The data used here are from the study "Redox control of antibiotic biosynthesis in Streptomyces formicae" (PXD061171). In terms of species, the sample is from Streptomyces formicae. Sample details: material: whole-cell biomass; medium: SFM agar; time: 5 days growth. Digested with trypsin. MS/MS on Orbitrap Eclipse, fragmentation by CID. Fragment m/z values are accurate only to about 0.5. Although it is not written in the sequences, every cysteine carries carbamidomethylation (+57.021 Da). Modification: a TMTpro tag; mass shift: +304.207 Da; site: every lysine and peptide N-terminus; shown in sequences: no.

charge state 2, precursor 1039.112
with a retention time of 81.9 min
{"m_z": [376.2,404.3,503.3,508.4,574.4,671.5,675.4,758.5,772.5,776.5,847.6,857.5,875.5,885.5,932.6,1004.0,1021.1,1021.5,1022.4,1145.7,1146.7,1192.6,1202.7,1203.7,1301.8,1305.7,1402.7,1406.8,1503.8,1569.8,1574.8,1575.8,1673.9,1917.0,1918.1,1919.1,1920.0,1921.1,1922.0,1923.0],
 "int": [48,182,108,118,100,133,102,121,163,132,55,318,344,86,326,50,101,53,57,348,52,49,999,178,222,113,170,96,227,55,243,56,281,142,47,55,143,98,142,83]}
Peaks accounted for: {"a1": 376.2, "b1": 404.3, "b2": 503.3, "y2": 508.4, "b3": 574.4, "y3": 671.5, "b4": 675.4, "b5-H2O": 758.5, "y4": 772.5, "b5": 776.5, "a6": 847.6, "b6-H2O": 857.5, "b6": 875.5, "y5": 885.5, "b7": 932.6, "y7": 1145.7, "y7 M+1": 1146.7, "b9": 1192.6, "y8": 1202.7, "y8 M+1": 1203.7, "y9": 1301.8, "b10": 1305.7, "y10": 1402.7, "b11": 1406.8, "y11": 1503.8, "b12": 1569.8, "y12": 1574.8, "y12 M+1": 1575.8, "y13": 1673.9}
Candidate peptides:
  VVATTVGPYLTYGK (prob. 0.99)
Mods: only the fixed ones | Theoretical neutral mass: 2076.2116 Da | Cleavages seen: 11 of 13 | Species: Streptomyces formicae | Residues the ladder does not order: P8-Y9, G13-K14